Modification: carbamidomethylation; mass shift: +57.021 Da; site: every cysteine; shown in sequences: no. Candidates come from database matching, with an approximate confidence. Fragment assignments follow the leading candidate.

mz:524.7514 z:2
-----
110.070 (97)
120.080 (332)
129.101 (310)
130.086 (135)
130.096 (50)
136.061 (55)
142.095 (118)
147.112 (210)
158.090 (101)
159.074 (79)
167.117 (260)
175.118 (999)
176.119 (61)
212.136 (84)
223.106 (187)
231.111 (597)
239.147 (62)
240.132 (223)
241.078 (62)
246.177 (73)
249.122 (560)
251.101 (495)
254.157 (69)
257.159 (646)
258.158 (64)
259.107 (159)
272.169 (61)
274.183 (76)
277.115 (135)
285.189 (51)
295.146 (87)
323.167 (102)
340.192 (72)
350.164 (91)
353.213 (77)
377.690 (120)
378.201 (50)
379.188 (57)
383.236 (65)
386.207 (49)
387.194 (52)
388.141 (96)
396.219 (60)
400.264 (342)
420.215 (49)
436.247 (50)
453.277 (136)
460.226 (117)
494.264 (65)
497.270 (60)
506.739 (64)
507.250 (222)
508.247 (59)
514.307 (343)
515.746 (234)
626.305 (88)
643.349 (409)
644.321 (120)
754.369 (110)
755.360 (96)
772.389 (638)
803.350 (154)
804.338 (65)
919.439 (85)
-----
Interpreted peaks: y1 +K = 147.112 | y3 +PR = 400.264 | y4 +N = 514.307 | y5 +E = 643.349 | y6 +E = 772.389 | y7 +F = 919.439 | y7^2+ = 460.226 | b2 +EF = 277.115 | y1-H2O = 129.101 | y1-NH3 = 130.086 | y3-NH3 = 383.236 | y4-NH3 = 497.270 | y6-H2O = 754.369 | y6-NH3 = 755.360 | y6-H2O^2+ = 377.690 | b2-H2O = 259.107 | b3-H2O = 388.141 | a2 = 249.122 | prec-H2O^2+ = 515.746 | immonium F = 120.080
Rank 1: EFEENPRK (high)
Theoretical neutral mass: 1047.4985 Da
Share of listed intensity explained: 42%
Cleavages seen: 6 of 7

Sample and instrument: Digestion: trypsin. Setup: Orbitrap Exploris 480, HCD.